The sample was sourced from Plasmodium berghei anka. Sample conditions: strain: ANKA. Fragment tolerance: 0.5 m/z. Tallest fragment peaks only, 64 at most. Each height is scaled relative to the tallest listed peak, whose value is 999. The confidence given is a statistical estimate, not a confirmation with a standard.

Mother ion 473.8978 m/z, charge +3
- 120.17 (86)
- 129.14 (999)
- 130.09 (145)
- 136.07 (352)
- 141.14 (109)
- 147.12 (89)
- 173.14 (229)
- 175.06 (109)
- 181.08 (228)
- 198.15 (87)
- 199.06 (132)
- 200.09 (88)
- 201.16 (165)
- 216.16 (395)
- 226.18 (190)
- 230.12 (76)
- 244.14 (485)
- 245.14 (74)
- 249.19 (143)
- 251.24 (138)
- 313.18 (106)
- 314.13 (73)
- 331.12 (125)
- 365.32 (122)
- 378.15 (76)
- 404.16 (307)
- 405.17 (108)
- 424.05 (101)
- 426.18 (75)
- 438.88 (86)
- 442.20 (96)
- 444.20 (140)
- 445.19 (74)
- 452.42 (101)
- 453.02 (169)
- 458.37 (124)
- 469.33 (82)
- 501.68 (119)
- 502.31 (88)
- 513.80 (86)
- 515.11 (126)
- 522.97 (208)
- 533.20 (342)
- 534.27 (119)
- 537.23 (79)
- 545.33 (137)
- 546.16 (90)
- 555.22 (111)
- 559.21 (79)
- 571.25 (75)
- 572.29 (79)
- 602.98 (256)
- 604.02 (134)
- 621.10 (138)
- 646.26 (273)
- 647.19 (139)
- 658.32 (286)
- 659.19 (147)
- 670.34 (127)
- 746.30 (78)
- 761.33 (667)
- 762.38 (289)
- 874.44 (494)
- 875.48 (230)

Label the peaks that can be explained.
129.14 = y1-18, 761.33 = y6, 874.44 = y7, 244.14 = y2, 216.16 = b2, 533.20 = y4, 404.16 = y3, 762.38 = y6+i, 646.26 = y5, 602.98 = y10^2, 875.48 = y7+i, 444.20 = b8^2, 647.19 = y5+i, 545.33 = y9^2, 199.06 = b2-17, 331.12 = b3, 534.27 = y4+i, 501.68 = y8^2, 405.17 = y3+i, 147.12 = y1, 746.30 = a7

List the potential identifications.
- SQDSKIDIEC[Carbamidomethyl]PK [0.99]